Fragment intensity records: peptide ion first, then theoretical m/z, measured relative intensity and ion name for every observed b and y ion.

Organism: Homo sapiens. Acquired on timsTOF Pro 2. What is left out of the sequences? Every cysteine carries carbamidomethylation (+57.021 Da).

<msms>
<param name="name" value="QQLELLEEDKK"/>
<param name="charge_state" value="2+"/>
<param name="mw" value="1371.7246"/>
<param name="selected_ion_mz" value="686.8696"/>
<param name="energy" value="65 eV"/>
<m_z>390.235 499.251 648.320 1003.531 1116.615 874.488 370.208 257.124 612.335 519.277 761.404 275.208</m_z>
<relInt>100 96 93 83 80 75 70 61 61 60 42 25</relInt>
<label>"y3" "b4" "y5" "y8" "y9" "y7" "b3" "b2" "b5" "y4" "y6" "y2"</label>
</msms>

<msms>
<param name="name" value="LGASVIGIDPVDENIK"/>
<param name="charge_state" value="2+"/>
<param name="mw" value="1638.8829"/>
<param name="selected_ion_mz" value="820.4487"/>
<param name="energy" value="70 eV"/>
<m_z>1099.563 814.430 1212.647 929.457 242.150 428.250 260.197 618.309 1042.542 171.113 503.282 1398.747 374.240 711.440 1469.785 329.182 717.378 598.356 541.334 826.467 1022.588 1266.658 1526.806 1311.715</m_z>
<relInt>100 84 56 30 29 24 23 23 21 17 16 14 14 14 13 13 12 12 10 6 6 4 4 2</relInt>
<label>"y10" "y7" "y11" "y8" "b3" "b5" "y2" "y5" "y9" "b2" "y4" "y13" "y3" "b8" "y14" "b4" "y6" "b7" "b6" "b9" "b11" "b13" "y15" "y12"</label>
</msms>

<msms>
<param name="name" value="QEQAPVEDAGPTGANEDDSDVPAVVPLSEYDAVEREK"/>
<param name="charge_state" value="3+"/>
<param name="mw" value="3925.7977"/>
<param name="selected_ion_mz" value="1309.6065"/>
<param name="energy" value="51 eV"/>
<m_z>1435.706 718.357 731.405 386.167 1025.453 1009.495 1534.775 613.288 901.470 767.891 1138.537 457.204 258.108 147.113 561.299 660.367 1351.612 1515.712 669.830 782.368 432.257 1280.575 1338.654 554.257 846.432 1826.332 1480.194 968.432 1225.570 1801.933 1008.518 1835.356 1735.808 1901.001 897.395 1122.506 1451.683 1633.843 1465.655 653.325 1223.554 1352.633 1637.747 1573.226 1824.752 1704.880 1771.326 1911.784</m_z>
<relInt>100 69 51 38 38 38 34 34 34 27 26 24 23 22 21 21 21 21 21 20 20 20 19 19 18 17 16 15 15 15 14 14 13 13 13 13 11 11 11 10 10 9 8 8 3 3 3 3</relInt>
<label>"y12" "y12(2+)" "y6" "b3" "b10" "y8" "y13" "y10(2+)" "y16(2+)" "y13(2+)" "y9" "b4" "b2" "y1" "y4" "y5" "b14" "y29(2+)" "y11(2+)" "b7" "y3" "b13" "y11" "b5" "y7" "b35(2+)" "y28(2+)" "b9" "y10" "y16" "y18(2+)" "y35(2+)" "y33(2+)" "y17" "b8" "b11" "y27(2+)" "y14" "b15" "b6" "b12" "y25(2+)" "y31(2+)" "y30(2+)" "b18" "y15" "y34(2+)" "b19"</label>
</msms>

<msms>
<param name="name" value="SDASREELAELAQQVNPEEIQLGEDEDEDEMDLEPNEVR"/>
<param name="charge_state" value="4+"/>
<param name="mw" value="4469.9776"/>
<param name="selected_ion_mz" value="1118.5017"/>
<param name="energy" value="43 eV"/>
<m_z>175.119 614.326 636.807 743.368 544.746 700.836 203.066 480.225 1590.659 856.452 1048.990 274.187 307.666 517.237 775.322 1741.835 871.421 814.400 888.406 1201.570 1400.665 372.188 1346.589 1475.632 1528.724 764.866 959.443 1272.607 601.288 1102.520 1231.562 517.273 1105.532 1834.728 1627.792 1088.485 1254.614 971.479</m_z>
<relInt>100 72 59 52 40 36 32 31 27 26 26 25 25 25 25 24 21 20 20 20 20 20 20 19 19 18 18 18 17 16 15 13 13 13 12 12 11 10</relInt>
<label>"y1" "y5" "b12(2+)" "y6" "b10(2+)" "b13(2+)" "b2" "b9(2+)" "y13" "y7" "b19(2+)" "y2" "y5(2+)" "b5" "b7" "b16" "b16(2+)" "b15(2+)" "b8" "b11" "b13" "y6(2+)" "y11" "y12" "b14" "b14(2+)" "b9" "b12" "b11(2+)" "y9" "y10" "y4" "b20(2+)" "y15" "b15" "b10" "b23(2+)" "y8"</label>
</msms>